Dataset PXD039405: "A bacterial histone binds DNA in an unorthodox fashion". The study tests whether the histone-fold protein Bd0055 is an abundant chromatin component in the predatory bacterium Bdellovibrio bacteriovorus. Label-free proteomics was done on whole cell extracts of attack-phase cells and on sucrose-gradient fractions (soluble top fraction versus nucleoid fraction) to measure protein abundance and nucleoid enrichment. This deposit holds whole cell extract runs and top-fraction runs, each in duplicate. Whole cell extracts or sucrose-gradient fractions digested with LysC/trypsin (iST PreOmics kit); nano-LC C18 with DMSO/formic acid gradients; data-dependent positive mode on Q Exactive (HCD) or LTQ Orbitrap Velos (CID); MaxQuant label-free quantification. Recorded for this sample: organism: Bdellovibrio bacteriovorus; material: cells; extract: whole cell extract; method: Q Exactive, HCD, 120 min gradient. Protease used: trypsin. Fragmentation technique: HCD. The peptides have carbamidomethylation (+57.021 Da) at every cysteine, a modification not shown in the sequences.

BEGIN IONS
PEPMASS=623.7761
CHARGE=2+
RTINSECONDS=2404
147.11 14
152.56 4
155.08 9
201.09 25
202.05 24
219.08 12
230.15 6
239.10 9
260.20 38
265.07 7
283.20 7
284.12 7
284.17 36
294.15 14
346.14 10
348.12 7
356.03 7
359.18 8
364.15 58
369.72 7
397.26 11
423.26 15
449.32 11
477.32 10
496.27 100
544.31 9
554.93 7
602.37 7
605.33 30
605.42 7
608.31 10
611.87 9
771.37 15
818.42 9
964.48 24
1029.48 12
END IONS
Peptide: AM[Oxidation]EQYNTVM[Oxidation]K - 90%
Precursor mass error: +0.6 ppm; Intensity explained: 20%; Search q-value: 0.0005; Protein match: Uncharacterized protein (B9G79_17195, A0A1Z3NCH7); Residues: 160-169; Protein's organism: Bdellovibrio bacteriovorus; Residues the ladder does not order: A1-M2, N6-V8
Labelled peaks:
147.11,y_1
294.15,y_2
608.31,y_5
771.37,y_6
219.08,b_2
348.12,b_3
230.15,y_2-CH4SO
964.48,y_8-CH4SO
155.08,b_2-CH4SO
284.12,b_3-CH4SO